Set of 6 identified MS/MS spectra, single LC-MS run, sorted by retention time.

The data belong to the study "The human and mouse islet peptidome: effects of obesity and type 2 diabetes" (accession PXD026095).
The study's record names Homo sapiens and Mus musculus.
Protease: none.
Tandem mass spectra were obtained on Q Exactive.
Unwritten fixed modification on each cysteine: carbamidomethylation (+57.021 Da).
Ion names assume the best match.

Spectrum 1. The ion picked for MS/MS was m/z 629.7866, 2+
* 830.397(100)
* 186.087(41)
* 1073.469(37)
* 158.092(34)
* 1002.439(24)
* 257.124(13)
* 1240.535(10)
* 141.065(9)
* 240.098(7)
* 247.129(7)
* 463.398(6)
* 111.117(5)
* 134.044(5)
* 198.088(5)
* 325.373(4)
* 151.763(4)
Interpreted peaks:
- y(7)+, 830.397
- b(2)+, 186.087
- y(10)+, 1073.469
- a(2)+, 158.092
- y(9)+, 1002.439
- b(3)+, 257.124
- b(3)-NH3+, 240.098
- y(2)+, 247.129
- y(1)+, 134.044
Candidate: NAAGDPNRESLD (probable)

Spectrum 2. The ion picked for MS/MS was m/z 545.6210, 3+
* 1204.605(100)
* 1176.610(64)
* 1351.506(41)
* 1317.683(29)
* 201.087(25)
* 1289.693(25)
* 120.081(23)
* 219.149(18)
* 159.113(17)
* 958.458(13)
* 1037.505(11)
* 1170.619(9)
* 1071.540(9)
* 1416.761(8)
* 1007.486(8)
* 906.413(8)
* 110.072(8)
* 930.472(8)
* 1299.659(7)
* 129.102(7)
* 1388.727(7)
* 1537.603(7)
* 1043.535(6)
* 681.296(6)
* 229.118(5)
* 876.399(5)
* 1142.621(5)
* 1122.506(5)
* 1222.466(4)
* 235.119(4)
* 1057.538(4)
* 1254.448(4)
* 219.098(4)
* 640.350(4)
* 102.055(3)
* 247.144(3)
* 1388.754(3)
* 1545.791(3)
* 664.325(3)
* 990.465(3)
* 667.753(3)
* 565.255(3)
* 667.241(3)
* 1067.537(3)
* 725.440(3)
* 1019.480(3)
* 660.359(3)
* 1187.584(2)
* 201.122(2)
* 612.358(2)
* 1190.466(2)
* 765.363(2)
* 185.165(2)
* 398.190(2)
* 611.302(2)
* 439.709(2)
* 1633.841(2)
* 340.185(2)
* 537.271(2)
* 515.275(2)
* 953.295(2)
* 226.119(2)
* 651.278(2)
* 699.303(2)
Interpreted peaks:
- b(10)+, 1204.605
- a(10)+, 1176.610
- b(11)+, 1317.683
- y(2)-H2O+, 201.087
- a(11)+, 1289.693
- immonium F, 120.081
- a(2)+, 219.149
- b(12)+, 1416.761
- immonium H, 110.072
- b(11)-H2O+, 1299.659
- y(12)+, 1388.727
- internal-VE, 229.118
- internal-PH, 235.119
- y(2)+, 219.098
- b(5)+, 640.350
- immonium E, 102.055
- b(2)+, 247.144
- a(12)+, 1388.754
- b(13)+, 1545.791
- b(9)+, 1067.537
- b(10)-NH3+, 1187.584
- internal-VE-CO, 201.122
- a(5)+, 612.358
Candidate: FVKQHLCGPHLVEA (confident)

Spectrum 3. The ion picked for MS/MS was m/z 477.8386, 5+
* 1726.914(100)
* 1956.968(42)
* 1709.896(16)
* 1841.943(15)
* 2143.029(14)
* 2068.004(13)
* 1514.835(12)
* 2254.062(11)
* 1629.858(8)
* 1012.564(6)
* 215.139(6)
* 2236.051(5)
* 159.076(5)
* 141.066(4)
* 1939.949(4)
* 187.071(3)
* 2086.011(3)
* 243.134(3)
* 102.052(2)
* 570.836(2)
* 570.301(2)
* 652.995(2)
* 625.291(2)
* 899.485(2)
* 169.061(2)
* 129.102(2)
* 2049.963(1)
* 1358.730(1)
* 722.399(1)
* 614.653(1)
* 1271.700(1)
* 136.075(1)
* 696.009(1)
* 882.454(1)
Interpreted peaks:
- y(14)+, 1726.914
- y(16)+, 1956.968
- y(14)-NH3+, 1709.896
- y(15)+, 1841.943
- y(18)+, 2143.029
- y(17)-H2O+, 2068.004
- y(12)+, 1514.835
- y(19)-H2O+, 2254.062
- y(13)+, 1629.858
- y(8)+, 1012.564
- a(2)+, 215.139
- internal-EG-CO, 159.076
- y(16)-NH3+, 1939.949
- internal-EG, 187.071
- y(17)+, 2086.011
- b(2)+, 243.134
- y(9)++, 570.836
- y(16)+++, 652.995
- y(7)+, 899.485
- internal-EG-H2O, 169.061
- y(11)+, 1358.730
- y(15)+++, 614.653
- y(10)+, 1271.700
- immonium Y, 136.075
- y(17)+++, 696.009
- y(7)-NH3+, 882.454
Candidate: LEGEDDPDRSMKLSFRTRAY-[-0.9840] (confident)

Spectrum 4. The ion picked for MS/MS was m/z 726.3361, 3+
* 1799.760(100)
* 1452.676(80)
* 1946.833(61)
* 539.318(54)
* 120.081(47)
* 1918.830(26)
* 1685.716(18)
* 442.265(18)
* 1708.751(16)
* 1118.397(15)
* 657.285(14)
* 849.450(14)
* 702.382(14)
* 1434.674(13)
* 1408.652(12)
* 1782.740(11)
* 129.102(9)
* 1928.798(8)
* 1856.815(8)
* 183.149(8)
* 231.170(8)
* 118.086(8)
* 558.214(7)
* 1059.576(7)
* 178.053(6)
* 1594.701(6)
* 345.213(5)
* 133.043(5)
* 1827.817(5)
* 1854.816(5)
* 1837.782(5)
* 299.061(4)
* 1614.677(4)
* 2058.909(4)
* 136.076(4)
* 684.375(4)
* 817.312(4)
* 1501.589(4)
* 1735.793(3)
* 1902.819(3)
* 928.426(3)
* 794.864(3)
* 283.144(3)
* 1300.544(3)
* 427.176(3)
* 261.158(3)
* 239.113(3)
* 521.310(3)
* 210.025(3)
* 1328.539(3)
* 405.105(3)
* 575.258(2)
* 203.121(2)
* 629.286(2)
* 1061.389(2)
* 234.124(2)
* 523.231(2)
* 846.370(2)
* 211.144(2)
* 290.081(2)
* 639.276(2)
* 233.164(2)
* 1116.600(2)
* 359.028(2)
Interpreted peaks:
- y(5)+, 539.318
- immonium F, 120.081
- y(4)+, 442.265
- b(10)+, 1118.397
- b(6)+, 657.285
- y(7)+, 849.450
- y(6)+, 702.382
- y(1)-H2O+, 129.102
- b(5)+, 558.214
- y(9)+, 1059.576
- y(3)+, 345.213
- immonium C(cam), 133.043
- y(18)-NH3+, 2058.909
- immonium Y, 136.076
- y(6)-H2O+, 684.375
- b(7)+, 817.312
- a(12)+, 1300.544
- b(4)+, 427.176
- y(5)-H2O++, 261.158
- b(2)+, 239.113
- y(5)-H2O+, 521.310
- b(12)+, 1328.539
- internal-CED, 405.105
- a(6)+, 629.286
- b(9)+, 1061.389
- b(6)-H2O+, 639.276
- y(10)+, 1116.600
Candidate: THGMMVCEDGPIFYPPPTK (confident)

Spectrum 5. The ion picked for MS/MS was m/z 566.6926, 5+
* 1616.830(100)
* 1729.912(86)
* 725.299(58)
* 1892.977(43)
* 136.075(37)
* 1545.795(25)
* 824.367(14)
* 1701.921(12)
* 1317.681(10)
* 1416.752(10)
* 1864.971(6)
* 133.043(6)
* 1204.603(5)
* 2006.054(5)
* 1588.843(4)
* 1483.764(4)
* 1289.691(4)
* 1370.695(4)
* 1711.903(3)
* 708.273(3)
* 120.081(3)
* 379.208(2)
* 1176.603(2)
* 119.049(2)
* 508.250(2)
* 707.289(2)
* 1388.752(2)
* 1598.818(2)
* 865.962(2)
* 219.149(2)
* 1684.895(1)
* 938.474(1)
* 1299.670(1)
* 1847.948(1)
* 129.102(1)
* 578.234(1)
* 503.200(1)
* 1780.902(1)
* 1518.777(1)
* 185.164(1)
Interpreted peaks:
- b(14)+, 1616.830
- b(15)+, 1729.912
- y(6)+, 725.299
- b(16)+, 1892.977
- immonium Y, 136.075
- b(13)+, 1545.795
- y(7)+, 824.367
- a(15)+, 1701.921
- b(11)+, 1317.681
- b(12)+, 1416.752
- a(16)+, 1864.971
- immonium C(cam), 133.043
- b(10)+, 1204.603
- b(17)+, 2006.054
- a(14)+, 1588.843
- a(11)+, 1289.691
- b(15)-H2O+, 1711.903
- y(6)-NH3+, 708.273
- immonium F, 120.081
- y(3)+, 379.208
- a(10)+, 1176.603
- y(4)+, 508.250
- y(6)-H2O+, 707.289
- a(12)+, 1388.752
- b(14)-H2O+, 1598.818
- a(2)+, 219.149
- b(16)-NH3++, 938.474
- b(11)-H2O+, 1299.670
- internal-CGER, 503.200
Candidate: FVKQHLCGPHLVEALYLVCGERGF (probable)

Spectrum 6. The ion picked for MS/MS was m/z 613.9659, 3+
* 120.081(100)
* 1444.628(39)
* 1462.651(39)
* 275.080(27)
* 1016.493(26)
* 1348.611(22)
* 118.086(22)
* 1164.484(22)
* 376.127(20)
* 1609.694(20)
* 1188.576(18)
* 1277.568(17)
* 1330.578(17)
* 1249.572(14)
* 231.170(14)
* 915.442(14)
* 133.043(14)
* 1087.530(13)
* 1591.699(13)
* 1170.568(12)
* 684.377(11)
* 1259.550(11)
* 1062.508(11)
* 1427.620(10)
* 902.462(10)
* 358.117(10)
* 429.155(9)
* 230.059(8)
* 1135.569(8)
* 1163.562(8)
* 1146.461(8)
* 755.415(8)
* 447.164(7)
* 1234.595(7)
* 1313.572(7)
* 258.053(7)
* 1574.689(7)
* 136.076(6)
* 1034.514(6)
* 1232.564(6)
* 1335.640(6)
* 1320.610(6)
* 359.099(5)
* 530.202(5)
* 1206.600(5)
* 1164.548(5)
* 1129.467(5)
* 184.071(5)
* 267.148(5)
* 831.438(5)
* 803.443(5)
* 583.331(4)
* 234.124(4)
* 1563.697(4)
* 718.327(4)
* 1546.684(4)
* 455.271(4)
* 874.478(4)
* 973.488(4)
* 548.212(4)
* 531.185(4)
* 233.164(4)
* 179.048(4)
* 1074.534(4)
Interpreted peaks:
- immonium F, 120.081
- b(13)-H2O+, 1444.628
- b(13)+, 1462.651
- b(2)+, 275.080
- b(12)+, 1348.611
- y(1)+, 118.086
- b(10)+, 1164.484
- b(3)+, 376.127
- b(11)+, 1277.568
- a(11)+, 1249.572
- y(2)+, 231.170
- a(1)+, 133.043
- b(14)-H2O+, 1591.699
- b(11)-H2O+, 1259.550
- b(3)-H2O+, 358.117
- b(4)-H2O+, 429.155
- b(4)+, 447.164
- b(2)-NH3+, 258.053
- a(12)+, 1320.610
- b(3)-NH3+, 359.099
- b(5)-H2O+, 530.202
- internal-RLAN, 455.271
- b(5)+, 548.212
- b(5)-NH3+, 531.185
Candidate: CNTATCATQRLANFLV (confident)